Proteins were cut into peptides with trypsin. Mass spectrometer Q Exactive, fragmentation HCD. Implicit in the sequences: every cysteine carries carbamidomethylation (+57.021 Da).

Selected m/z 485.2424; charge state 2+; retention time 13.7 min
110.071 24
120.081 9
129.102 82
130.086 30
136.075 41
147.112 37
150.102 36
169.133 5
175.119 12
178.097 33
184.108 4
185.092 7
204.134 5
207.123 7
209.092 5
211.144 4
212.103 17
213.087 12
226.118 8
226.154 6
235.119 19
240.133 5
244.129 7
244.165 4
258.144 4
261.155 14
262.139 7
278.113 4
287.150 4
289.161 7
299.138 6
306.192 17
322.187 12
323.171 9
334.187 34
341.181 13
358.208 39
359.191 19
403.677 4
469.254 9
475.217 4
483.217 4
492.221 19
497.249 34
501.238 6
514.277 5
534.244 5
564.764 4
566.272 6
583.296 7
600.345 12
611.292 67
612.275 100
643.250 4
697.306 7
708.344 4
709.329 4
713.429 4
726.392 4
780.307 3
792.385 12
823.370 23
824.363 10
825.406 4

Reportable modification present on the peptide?
No, nothing to report.

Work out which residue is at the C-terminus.
K, that is, lysine.

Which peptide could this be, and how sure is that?
TPEFHPNK
Chance of being right: 0.90
Could also be: n/a

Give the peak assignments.
612.275 = b5; 129.102 = y1-H2O; 358.208 = y3; 147.112 = y1; 130.086 = y1-NH3; 110.071 = immonium H; 823.370 = b7; 261.155 = y2; 341.181 = y3-NH3; 120.081 = immonium F; 244.129 = y2-NH3; 709.329 = b6; 475.217 = b4; 403.677 = b7-NH3²⁺